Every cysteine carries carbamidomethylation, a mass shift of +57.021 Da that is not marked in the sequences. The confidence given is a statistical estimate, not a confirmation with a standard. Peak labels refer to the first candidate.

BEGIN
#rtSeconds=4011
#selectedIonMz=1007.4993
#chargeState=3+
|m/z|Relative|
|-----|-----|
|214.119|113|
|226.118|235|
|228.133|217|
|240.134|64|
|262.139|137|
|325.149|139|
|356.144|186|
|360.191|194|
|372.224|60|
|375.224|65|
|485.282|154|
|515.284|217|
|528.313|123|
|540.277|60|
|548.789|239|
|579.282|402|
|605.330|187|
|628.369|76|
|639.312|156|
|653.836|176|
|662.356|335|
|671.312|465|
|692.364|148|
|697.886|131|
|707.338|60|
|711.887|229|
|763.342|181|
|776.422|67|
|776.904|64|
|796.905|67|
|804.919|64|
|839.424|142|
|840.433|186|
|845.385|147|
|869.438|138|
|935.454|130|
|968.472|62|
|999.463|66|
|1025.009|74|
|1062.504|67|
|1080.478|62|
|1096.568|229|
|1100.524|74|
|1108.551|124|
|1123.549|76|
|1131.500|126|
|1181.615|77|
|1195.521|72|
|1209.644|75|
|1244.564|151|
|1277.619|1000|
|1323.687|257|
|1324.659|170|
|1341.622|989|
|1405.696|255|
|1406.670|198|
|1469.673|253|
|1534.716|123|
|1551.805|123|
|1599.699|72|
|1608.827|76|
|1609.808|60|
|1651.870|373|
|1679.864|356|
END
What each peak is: 262.139 [y2 +DK], 375.224 [y3 +L], 579.282 [y5 +GM[Oxidation]], 692.364 [y6 +I], 839.424 [y7 +F], 999.463 [y8 +C], 1100.524 [y9 +T], 1244.564 [y11 +GS], 1341.622 [y12 +P], 671.312 [y12++], 1469.673 [y14 +GA], 485.282 [b4], 869.438 [b8], 1096.568 [b10 +LN], 548.789 [b10++], 1209.644 [b11 +L], 605.330 [b11++], 1323.687 [b12 +N], 662.356 [b12++], 711.887 [b13++ +V], 1551.805 [b14 +E], 1608.827 [b15 +G], 804.919 [b15++], 1679.864 [b16 +A], 840.433 [b16++], 515.284 [y5-CH4SO], 628.369 [y6-CH4SO], 1123.549 [y10-CH4SO], 1277.619 [y12-CH4SO], 639.312 [y12-CH4SO++], 1534.716 [y15-CH4SO], 240.134 [b2-H2O], 540.277 [b10-NH3++], 653.836 [b12-NH3++], 1651.870 [a16], 214.119 [internal NV], 226.118 [internal GAP], 228.133 [internal LN]
Interpretation: KEARPGTELNLNVEGAPGSTCFIGM[Oxidation]LDK, probability 99%
Mods: oxidation on M25
Error: +0.6 ppm
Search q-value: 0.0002
Residues the ladder does not order: K1-R4, P5-E8, L9-N10, G18-S19, G24-M25, D27-K28

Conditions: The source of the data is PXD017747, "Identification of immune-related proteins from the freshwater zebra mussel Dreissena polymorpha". Derived from Dreissena polymorpha. The proteins were cleaved with trypsin. For these measurements the instrument was Q Exactive HF.